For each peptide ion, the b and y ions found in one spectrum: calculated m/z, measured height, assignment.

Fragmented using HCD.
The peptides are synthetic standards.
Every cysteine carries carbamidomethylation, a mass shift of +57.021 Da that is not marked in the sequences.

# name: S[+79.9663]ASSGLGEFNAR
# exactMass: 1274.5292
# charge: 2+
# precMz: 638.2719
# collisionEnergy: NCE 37
Peak|m/z|rel_int|ion
1|175.12|14|y1+
2|239.04|8|b2+
3|246.16|5|y2+
4|326.07|3|b3+
5|360.20|9|y3+
6|507.27|31|y4+
7|636.31|14|y5+
8|693.33|100|y6+
9|806.42|28|y7+
10|863.44|60|y8+
11|950.47|37|y9+
12|1037.50|9|y10+
//

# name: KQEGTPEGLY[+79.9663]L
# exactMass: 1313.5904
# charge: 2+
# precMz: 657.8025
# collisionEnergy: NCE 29
Peak|m/z|rel_int|ion
1|132.10|4|y1+
2|375.13|44|y2+
3|386.20|3|b3+
4|470.74|2|b9++
5|488.22|9|y3+
6|544.27|33|b5+
7|545.24|10|y4+
8|592.26|11|b10++
9|770.37|18|b7+
10|771.33|41|y6+
11|827.39|21|b8+
12|940.47|100|b9+
13|1183.50|11|b10+
//

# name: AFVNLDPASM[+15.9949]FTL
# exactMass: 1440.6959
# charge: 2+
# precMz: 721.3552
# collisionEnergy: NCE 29
Peak|m/z|rel_int|ion
1|132.10|20|y1+
2|219.11|100|b2+
3|233.15|63|y2+
4|318.18|34|b3+
5|380.22|8|y3+
6|432.22|24|b4+
7|527.25|5|y4+
8|545.31|39|b5+
9|614.29|5|y5+
10|660.34|36|b6+
11|782.38|80|y7+
12|828.43|18|b8+
13|897.40|23|y8+
14|915.46|8|b9+
15|1062.49|18|b10+
16|1124.53|5|y10+
17|1209.56|10|b11+
//

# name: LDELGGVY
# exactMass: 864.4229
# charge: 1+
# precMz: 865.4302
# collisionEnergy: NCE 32
Peak|m/z|rel_int|ion
1|182.08|15|y1+
2|229.12|61|b2+
3|281.15|6|y2+
4|358.16|100|b3+
5|471.24|9|b4+
6|528.27|4|b5+
7|585.29|17|b6+
8|684.36|6|b7+
//

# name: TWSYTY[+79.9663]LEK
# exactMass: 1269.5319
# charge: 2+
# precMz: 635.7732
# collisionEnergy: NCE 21
Peak|m/z|rel_int|ion
1|147.11|3|y1+
2|288.13|60|b2+
3|375.17|7|b3+
4|585.25|7|y8++
5|632.27|4|y4+
6|733.32|8|y5+
7|896.38|15|y6+
8|983.41|100|y7+
9|1124.43|2|b8+
//

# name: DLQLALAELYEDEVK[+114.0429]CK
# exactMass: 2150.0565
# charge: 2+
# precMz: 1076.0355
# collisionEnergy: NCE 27
Peak|m/z|rel_int|ion
1|229.12|11|b2+
2|307.14|24|y2+
3|357.18|59|b3+
4|470.26|43|b4+
5|541.30|83|b5+
6|549.28|40|y3+
7|648.35|13|y4+
8|654.38|49|b6+
9|725.42|44|b7+
10|777.39|16|y5+
11|841.41|7|y13++
12|854.46|55|b8+
13|892.42|22|y6+
14|961.98|9|y15++
15|967.55|27|b9+
16|1021.46|45|y7+
17|1130.61|11|b10+
18|1184.53|100|y8+
19|1297.61|62|y9+
20|1426.65|85|y10+
21|1497.69|88|y11+
22|1610.77|53|y12+
23|1681.81|28|y13+
//

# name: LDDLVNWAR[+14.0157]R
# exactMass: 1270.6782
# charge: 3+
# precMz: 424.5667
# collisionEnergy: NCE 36
Peak|m/z|rel_int|ion
1|175.12|48|y1+
2|229.12|38|b2+
3|301.68|7|y4++
4|344.15|35|b3+
5|345.24|2|y2+
6|358.70|14|y5++
7|408.24|25|y6++
8|416.27|3|y3+
9|464.78|100|y7++
10|522.29|69|y8++
11|549.29|1|b9++
12|579.80|68|y9++
13|602.35|4|y4+
14|716.40|12|y5+
15|815.46|3|y6+
//